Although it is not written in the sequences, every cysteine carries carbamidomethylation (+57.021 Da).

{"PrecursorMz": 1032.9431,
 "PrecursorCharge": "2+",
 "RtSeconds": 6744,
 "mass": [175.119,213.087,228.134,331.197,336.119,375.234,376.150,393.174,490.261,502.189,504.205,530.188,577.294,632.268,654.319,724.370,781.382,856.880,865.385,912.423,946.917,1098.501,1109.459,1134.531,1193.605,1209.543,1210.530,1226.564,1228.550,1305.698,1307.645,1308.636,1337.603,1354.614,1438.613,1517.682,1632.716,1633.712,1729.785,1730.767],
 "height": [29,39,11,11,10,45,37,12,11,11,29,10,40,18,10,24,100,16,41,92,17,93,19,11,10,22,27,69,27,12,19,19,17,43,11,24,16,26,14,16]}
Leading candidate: GDYPDYQQWMGFSDSIR
Probability: 99%
Formula: C92H125N23O30S | Source protein: Gamma-crystallin A (Cryga, P04345) | Position in protein: 61-77 | Protein's organism: Mus musculus | Order not shown by the fragments: G1-D2, G11-F12, S15-I16
Peak assignments: 175.12 y1+ | 213.09 internal PD | 336.12 b3+ | 375.23 y3+ | 376.15 internal DYP | 490.26 y4+ | 504.21 internal PDYQ | 530.19 b5-H2O+ | 577.29 y5+ | 632.27 internal PDYQQ | 781.38 y7+ | 865.39 y14++ | 912.42 y8+ | 946.92 y15++ | 1098.50 y9+ | 1209.54 y10-NH3+ | 1226.56 y10+ | 1337.60 y11-NH3+ | 1354.61 y11+ | 1517.68 y12+ | 1632.72 y13+ | 1633.71 y13+ M+1

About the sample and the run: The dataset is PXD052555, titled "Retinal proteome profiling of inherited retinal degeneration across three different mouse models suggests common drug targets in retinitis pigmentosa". This sample is of Mus musculus origin. Sample details: material: retina; genotype: wild type; health: healthy; time: postnatal day 38; setting: dark rearing to postnatal day 28, then cyclic light rearing for 9 days; sex: female. Enzyme used for proteolysis: trypsin. Instrument: Q Exactive; fragmentation: HCD.